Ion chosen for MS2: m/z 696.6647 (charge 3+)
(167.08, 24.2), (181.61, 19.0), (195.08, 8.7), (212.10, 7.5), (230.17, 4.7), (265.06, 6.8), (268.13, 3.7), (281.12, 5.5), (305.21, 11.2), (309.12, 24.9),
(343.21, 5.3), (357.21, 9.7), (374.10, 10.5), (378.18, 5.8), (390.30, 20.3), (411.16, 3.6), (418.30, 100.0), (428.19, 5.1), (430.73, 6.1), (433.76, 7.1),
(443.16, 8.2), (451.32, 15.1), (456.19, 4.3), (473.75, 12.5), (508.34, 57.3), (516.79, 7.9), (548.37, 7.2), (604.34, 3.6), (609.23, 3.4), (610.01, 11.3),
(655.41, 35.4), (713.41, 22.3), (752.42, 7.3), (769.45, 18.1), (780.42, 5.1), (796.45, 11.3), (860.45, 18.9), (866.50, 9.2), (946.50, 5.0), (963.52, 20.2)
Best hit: (+304.21)-IPS(+79.97)EM(+15.99)PS(+79.97)PNFGK(+304.21)
Match probability: 99%
Elemental formula: C74[13C]14H142N16[15N]4O31P2S | Precursor mass error: +1.2 ppm | Intensity explained: 60% | Bond coverage: 6 of 11 | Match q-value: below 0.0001 | Source protein: Sodium-dependent neutral amino acid transporter B(0)AT2 (SLC6A15, Q9H2J7) | Protein positions: 681-692 | Species: Homo sapiens | Precursor neutral mass: 2086.972 Da | Stretches of unproven order: P2-S7
Marked peaks:
- y1, 451.32
- y2, 508.34
- y3, 655.41
- y4, 769.45
- y5, 866.50
- y5^2, 433.76
- b1, 418.30
- y4-17, 752.42
- y7-98^2, 516.79
- b4-98, 713.41
- b5-98, 860.45
- a1, 390.30
- int PN, 212.10
- int PS(+79.97), 265.06
- cleaved tag, 305.21

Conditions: The sample comes from Homo sapiens. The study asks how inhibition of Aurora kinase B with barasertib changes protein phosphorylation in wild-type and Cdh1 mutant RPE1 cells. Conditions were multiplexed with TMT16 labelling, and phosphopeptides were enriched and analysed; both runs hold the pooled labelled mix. The sample: strain: RPE1; material: cells; tmt mix: wild type and Cdh1 mutant, barasertib and untreated. Peptides were generated by digestion with trypsin. Instrument: Orbitrap Eclipse (fragmentation by HCD).